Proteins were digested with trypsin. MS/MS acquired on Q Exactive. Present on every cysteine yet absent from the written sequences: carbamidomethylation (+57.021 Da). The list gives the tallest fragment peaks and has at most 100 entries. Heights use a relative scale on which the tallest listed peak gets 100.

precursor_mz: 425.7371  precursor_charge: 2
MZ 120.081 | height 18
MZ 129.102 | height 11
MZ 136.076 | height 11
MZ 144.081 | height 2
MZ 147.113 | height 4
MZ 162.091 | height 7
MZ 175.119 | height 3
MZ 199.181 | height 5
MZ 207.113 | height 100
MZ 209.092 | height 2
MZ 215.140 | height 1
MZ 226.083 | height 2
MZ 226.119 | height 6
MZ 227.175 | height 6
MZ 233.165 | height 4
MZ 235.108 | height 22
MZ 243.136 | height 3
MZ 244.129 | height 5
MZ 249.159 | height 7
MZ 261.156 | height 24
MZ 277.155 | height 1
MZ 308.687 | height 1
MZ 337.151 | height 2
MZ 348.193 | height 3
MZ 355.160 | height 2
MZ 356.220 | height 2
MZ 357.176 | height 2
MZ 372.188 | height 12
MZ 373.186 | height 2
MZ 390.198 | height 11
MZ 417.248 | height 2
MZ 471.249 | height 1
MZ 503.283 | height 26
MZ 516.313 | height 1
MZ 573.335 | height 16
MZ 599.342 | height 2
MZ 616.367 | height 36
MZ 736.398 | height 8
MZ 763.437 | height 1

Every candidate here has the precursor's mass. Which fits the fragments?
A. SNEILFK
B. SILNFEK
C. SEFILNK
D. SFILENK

Candidate D, SFILENK.

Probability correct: 0.99
Peak annotations: y1+ +K 147.11 | y2+ +N 261.16 | y3+ +E 390.20 | y4+ +L 503.28 | y5+ +I 616.37 | y5++ 308.69 | y6+ +F 763.44 | b2+ +SF 235.11 | b3+ +I 348.19 | y1-H2O+ 129.10 | y2-NH3+ 244.13 | y3-H2O+ 372.19 | y5-NH3+ 599.34 | a2+ 207.11 | internal IL-CO 199.18 | internal LE-CO 215.14 | internal IL 227.18 | internal LE 243.14 | internal ILE 356.22 | internal LEN 357.18 | Imm-F 120.08